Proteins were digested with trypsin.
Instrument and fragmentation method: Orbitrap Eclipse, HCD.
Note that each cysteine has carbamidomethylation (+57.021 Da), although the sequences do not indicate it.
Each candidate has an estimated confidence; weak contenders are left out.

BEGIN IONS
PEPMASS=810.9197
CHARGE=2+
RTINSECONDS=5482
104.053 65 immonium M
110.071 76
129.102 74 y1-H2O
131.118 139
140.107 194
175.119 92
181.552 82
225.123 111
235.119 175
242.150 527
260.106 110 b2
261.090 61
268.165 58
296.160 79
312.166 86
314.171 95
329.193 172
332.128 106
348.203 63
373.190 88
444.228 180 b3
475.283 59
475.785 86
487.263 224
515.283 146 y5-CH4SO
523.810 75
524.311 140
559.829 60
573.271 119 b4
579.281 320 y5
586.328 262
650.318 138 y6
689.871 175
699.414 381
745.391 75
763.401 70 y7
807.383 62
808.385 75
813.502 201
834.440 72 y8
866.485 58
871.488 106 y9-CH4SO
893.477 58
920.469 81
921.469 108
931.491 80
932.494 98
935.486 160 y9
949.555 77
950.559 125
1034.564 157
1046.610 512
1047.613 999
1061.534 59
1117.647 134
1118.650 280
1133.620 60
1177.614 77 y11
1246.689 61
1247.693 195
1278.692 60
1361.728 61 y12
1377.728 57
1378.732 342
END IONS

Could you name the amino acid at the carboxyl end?
K, that is, lysine.

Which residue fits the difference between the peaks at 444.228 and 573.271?
Subtraction gives 129.043, which matches the residue mass of glutamate (E) (129.043).

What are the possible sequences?
- MQK[+56.0262]EITALAPSTM[+15.9949]K (fairly high)

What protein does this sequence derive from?
Actin, cytoplasmic 2 (ACTG1, P63261, Homo sapiens), residues 313 to 326 (shared; other genes: 5).

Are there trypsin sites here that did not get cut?
None were missed.

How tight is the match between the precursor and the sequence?
The computed m/z is 810.9204; the error is therefore -0.9 ppm.

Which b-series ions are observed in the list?
b2, b3 and b4.